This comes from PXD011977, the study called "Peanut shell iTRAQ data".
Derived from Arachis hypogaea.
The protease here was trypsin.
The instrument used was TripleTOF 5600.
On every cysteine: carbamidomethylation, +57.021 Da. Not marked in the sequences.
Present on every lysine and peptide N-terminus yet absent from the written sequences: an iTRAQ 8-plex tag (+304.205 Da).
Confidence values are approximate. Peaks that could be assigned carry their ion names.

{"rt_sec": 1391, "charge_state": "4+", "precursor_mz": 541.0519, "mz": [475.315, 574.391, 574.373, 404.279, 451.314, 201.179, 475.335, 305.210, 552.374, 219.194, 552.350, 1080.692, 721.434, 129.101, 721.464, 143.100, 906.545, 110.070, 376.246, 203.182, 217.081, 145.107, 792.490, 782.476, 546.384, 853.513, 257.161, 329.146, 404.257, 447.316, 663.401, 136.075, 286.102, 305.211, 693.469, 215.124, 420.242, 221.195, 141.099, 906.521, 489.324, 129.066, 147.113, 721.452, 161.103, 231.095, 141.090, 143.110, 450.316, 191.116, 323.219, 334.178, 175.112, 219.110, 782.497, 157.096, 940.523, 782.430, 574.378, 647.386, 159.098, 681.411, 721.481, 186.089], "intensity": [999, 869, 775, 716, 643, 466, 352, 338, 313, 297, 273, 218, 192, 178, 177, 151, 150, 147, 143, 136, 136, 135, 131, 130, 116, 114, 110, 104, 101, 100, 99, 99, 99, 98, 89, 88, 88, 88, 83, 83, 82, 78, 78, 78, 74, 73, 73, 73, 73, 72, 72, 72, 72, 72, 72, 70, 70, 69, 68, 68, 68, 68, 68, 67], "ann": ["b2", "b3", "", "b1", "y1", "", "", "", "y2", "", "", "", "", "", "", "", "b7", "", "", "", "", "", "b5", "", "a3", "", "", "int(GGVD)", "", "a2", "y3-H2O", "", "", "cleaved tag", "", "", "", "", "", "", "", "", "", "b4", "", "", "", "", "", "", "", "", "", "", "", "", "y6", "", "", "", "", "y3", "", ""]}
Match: VAVFAGGVDTSATETK
Match probability: 99%
Lower-ranked matches: none in contention
Elemental formula: C81[13C]14H157N23[15N]2O31 | Calculated mass: 2160.1888 Da | Mass error: -4.7 ppm | Share of listed intensity explained: 40% | Cleavages seen: 10 of 15 | Observed mass: 2160.178 Da | Residues the ladder does not order: V8-T10, S11-T13